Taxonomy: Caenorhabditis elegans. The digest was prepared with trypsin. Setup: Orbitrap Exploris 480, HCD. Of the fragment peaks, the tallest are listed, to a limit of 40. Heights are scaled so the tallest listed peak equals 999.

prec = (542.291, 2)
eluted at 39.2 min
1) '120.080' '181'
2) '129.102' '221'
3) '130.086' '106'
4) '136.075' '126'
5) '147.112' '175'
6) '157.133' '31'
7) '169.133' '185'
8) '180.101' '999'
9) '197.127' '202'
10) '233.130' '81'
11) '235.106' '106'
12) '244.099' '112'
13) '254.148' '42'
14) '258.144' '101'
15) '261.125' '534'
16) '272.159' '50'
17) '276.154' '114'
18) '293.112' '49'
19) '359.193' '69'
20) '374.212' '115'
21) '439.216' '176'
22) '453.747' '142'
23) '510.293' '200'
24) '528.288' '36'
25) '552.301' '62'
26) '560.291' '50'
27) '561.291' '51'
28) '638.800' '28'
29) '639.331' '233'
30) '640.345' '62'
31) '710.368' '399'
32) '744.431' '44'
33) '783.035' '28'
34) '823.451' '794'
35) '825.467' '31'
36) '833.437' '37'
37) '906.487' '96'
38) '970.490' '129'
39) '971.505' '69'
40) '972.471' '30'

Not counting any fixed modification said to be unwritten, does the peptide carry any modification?
Yes, specifically oxidation on M2.

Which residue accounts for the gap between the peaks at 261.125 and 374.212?
Gap: 113.087 | Match: leucine or isoleucine (L/I) | Residue mass: 113.084

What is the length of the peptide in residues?
The peptide has 9 residues.

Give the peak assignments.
{"y1": 147.112, "y2": 276.154, "y3": 439.216, "y4": 552.301, "y5": 639.331, "y6": 710.368, "y7": 823.451, "y8": 970.490, "b2": 261.125, "b3": 374.212, "y1-H2O": 129.102, "y1-NH3": 130.086, "y2-H2O": 258.144, "y8-CH4SO": 906.487, "b2-CH4SO": 197.127, "a2": 233.130, "p-CH4SO++": 510.293, "internal LAS-H2O": 254.148, "internal LAS": 272.159, "internal YE": 293.112, "imm. Y": 136.075}

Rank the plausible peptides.
1. LM[+15.9949]LASLYEK	0.99